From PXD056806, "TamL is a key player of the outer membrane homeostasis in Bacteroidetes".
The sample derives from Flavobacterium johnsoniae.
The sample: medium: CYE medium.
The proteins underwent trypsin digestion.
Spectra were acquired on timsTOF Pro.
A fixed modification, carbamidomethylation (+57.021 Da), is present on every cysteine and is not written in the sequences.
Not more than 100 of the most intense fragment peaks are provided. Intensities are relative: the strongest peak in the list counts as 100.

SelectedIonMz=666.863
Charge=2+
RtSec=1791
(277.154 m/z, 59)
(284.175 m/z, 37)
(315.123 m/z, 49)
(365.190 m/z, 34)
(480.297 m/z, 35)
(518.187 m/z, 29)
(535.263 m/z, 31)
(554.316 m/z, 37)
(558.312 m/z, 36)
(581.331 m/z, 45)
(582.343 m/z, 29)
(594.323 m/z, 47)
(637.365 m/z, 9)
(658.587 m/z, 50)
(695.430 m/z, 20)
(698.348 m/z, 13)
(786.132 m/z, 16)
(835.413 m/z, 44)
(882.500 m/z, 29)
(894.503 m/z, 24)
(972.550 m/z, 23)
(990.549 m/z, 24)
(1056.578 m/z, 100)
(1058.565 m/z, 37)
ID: YISSTSLTPVHK
Confidence in the match: highly likely, 90%
Formula: C60H97N15O19
Monoisotopic mass: 1331.7085 Da
Cleavages seen: 5 of 11
Identified fragments: y10+ 1056.578; b2+ 277.154; y5+ 581.331; b8-H2O+ 835.413; y2+ 284.175; y4+ 480.297; y8+ 882.500